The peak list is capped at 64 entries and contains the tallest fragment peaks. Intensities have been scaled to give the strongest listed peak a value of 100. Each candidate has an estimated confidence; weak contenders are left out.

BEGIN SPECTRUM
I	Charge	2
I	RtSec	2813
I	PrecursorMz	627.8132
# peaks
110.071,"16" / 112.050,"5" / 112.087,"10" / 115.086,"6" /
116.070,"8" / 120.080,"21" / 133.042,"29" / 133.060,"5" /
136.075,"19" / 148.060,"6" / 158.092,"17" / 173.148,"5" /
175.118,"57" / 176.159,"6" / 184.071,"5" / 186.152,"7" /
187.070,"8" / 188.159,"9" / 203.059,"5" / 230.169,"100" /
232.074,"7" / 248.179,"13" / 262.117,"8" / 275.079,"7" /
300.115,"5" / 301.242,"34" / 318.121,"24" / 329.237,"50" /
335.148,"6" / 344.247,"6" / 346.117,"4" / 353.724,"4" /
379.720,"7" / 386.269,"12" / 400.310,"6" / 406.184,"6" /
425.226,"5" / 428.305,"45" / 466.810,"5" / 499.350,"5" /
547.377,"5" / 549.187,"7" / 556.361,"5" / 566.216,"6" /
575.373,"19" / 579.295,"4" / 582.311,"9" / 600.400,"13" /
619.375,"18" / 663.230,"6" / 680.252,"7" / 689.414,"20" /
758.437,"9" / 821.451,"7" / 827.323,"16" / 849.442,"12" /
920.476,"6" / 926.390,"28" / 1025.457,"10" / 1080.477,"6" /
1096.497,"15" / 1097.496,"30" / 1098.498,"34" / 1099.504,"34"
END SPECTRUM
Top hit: (tmt)-VVFNC(cam)AC(cam)R
How sure: confident
Other candidates: -
PTMs: a TMT 6/10/11-plex tag on the N-terminus, carbamidomethylation on C5 and carbamidomethylation on C7; Chemical formula: C50[13C]4H88N15[15N]O14S2; Mass error: -7.4 ppm; Backbone bonds with an ion: 7 of 7; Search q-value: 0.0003; Species: Mus musculus; Order taken from the database: none
Fragment annotation:
Imm-R-NH3 112.09
Imm-F 120.08
Imm-C(cam) 133.04
y(1)-NH3 158.09
y(1) 175.12
tag ion 230.17
int C(cam)A 232.07
int FN 262.12
int NC(cam) 275.08
a(1) 301.24
y(2)-NH3 318.12
b(1) 329.24
y(2) 335.15
int NC(cam)A 346.12
a(2) 400.31
y(3) 406.18
b(2) 428.31
a(3) 547.38
y(4)-NH3 549.19
y(4) 566.22
b(3) 575.37
y(5)-NH3 663.23
y(5) 680.25
b(4) 689.41
a(5) 821.45
y(6) 827.32
b(5) 849.44
b(6) 920.48
y(7) 926.39

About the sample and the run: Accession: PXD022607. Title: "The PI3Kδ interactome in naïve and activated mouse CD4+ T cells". Species sampled: Mus musculus. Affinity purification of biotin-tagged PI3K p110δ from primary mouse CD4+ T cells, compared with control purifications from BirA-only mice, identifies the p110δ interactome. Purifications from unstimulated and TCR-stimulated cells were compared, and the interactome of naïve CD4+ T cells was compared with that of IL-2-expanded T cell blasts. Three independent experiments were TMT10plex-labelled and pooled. Conditions of this sample: material: CD4+ T cell blasts; extract: streptavidin affinity purification; mixed: p110δ-AviTag vs control pull-down, unstimulated vs TCR-stimulated. The digest was prepared with trypsin. Fragmentation: HCD; instrument: Q Exactive Plus.